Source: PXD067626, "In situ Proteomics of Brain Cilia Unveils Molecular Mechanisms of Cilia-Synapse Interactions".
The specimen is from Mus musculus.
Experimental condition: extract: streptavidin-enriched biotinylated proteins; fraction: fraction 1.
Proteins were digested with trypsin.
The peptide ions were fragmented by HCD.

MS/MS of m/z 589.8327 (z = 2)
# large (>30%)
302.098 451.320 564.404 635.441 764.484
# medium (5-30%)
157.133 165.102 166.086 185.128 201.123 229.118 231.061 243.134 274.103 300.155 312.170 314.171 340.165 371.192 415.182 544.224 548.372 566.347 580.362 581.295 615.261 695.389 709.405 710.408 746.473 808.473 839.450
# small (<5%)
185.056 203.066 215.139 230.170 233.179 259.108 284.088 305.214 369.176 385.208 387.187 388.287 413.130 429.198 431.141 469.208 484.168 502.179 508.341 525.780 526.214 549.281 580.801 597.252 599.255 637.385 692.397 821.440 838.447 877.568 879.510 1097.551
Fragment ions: [(451.320, "y1 +K[TMTpro]"), (564.404, "y2 +I"), (635.441, "y3 +A"), (764.484, "y4 +E"), (877.568, "y5 +L"), (231.061, "b2 +DD"), (302.098, "b3 +A"), (415.182, "b4 +L"), (544.224, "b5 +E"), (615.261, "b6 +A"), (746.473, "y4-18"), (284.088, "b3-18"), (526.214, "b5-18"), (597.252, "b6-18"), (203.066, "a2"), (274.103, "a3"), (387.187, "a4"), (157.133, "int. AL-28"), (185.128, "int. AL"), (215.139, "int. LE-28"), (243.134, "int. LE"), (300.155, "int. DAL"), (314.171, "int. ALE"), (385.208, "int. ALEA"), (429.198, "int. DALE"), (305.214, "cleaved tag")]
Potential peptides:
* DDALEAIK[TMTpro], 0.99
Modified residues: a TMTpro tag on K8
Calculated mass: 1177.6515 Da
Error: -0.6 ppm
Share of listed intensity explained: 71%
Bond coverage: 6 of 7
Source protein: Synergin gamma (Synrg, Q5SV85)
Protein positions: 164-171
Measured neutral mass: 1177.651 Da
Stretches of unproven order: none